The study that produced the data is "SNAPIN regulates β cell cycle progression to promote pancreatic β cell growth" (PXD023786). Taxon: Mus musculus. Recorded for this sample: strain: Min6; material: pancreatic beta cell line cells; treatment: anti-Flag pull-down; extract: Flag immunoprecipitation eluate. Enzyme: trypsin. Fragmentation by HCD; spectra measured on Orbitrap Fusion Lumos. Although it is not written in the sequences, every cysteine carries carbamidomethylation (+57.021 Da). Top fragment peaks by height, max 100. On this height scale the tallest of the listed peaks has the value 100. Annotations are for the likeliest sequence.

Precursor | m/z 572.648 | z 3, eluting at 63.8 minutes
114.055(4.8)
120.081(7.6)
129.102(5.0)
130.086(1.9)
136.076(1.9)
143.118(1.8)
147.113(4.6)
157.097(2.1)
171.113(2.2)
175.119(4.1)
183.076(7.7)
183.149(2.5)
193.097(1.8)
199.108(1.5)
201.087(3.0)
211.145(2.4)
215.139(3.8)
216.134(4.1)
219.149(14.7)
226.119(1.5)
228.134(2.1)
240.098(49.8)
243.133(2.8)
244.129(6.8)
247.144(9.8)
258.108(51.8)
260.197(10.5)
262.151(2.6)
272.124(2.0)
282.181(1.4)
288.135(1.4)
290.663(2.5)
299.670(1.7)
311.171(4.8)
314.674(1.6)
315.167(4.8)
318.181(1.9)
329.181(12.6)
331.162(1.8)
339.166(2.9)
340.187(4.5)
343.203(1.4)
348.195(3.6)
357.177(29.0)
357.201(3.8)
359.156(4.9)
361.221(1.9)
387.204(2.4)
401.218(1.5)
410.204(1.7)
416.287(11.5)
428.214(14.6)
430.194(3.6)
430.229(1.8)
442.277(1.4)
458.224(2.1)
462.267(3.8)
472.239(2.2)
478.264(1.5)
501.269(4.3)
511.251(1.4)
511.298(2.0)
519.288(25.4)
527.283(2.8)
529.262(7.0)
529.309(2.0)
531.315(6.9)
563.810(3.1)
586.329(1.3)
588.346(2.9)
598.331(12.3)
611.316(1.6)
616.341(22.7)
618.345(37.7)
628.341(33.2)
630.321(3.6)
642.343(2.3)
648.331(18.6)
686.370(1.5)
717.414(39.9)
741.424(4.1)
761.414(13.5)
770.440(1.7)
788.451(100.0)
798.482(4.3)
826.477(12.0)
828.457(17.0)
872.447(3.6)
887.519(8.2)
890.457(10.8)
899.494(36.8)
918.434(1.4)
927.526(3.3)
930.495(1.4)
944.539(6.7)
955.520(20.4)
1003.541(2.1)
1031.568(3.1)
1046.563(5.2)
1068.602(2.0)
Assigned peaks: y1 = 175.12, y2 = 262.15, SSP internal = 272.12, b6-18(2+) = 299.67, PLE internal = 340.19, b7-18(2+) = 348.20, b7(2+) = 357.20, y3 = 361.22, b4 = 442.28, y4 = 462.27, b9(2+) = 478.26, b5-18 = 511.30, y5 = 519.29, b5 = 529.31, a6 = 588.35, b6-18 = 598.33, b6 = 616.34, y6-18 = 630.32, y6 = 648.33, y7 = 761.41, a8 = 798.48, b8 = 826.48, y8-18 = 872.45, y8 = 890.46, a9 = 927.53, b9 = 955.52, y9 = 1003.54, b10 = 1068.60
Peptide candidates: {"RATISSPLELEGTVSR": "99%"}
Chemical formula: C72H126N22O26
Calculated monoisotopic mass: 1714.9214 Da
Explained intensity: 23%
Protein: BLOC-1-related complex subunit 6 (Borcs6, Q9D6W8)
Species: Mus musculus
Precursor neutral mass: 1714.922 Da
Order taken from the database: R1-I4